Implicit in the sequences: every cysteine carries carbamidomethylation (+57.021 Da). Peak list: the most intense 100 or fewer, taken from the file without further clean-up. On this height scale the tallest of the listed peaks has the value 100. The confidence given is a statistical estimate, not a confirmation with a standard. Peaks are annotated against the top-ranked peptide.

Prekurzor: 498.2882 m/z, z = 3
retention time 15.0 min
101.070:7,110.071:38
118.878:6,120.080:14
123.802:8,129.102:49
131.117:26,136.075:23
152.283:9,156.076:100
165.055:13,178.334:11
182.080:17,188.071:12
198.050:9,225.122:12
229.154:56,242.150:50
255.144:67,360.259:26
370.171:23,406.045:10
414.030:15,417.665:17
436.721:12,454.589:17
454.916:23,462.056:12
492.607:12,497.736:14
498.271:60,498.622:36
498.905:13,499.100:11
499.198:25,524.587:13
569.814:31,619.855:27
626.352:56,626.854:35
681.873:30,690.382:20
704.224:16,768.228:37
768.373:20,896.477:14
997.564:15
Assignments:
  156.076 y(1)
  255.144 y(2)
  370.171 y(3)
  896.477 y(8)
  569.814 y(10) 2+
  626.352 y(11) 2+
  690.382 y(12) 2+
  242.150 b(2)
  619.855 b(11) 2+
  681.873 y(12)-NH3 2+
  225.122 b(2)-NH3
  492.607 precursor-NH3 3+
  101.070 immonium Q
  110.071 immonium H
  626.854 y(11) 2+ iso1
Best candidate: IQINKKGEVIDVH (confidence 0.99)
Chemical formula: C66H113N19O20
Error: +1.2 ppm
Intensity explained: 45%
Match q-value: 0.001
From protein: Golgi-associated RAB2 interactor protein 3 (GARIN3, Q8TC56)
Residues: 52-64
Protein's organism: Homo sapiens
Precursor neutral mass: 1491.843 Da
Peptide ends: one end was not made by the enzyme

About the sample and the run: Organism: Homo sapiens. The study assesses protamine isoforms and post-translational modifications in human sperm to find how they differ in infertile men with reduced sperm motility or low sperm count. Sperm from fertile normozoospermic men, infertile asthenozoospermic men and infertile oligoasthenoteratozoospermic men were analysed by top-down and bottom-up LC-MS. These bottom-up runs digest gel-isolated protamine bands with trypsin, chymotrypsin or elastase. The digesting enzyme was chymotrypsin. Spectra from Orbitrap Fusion Lumos.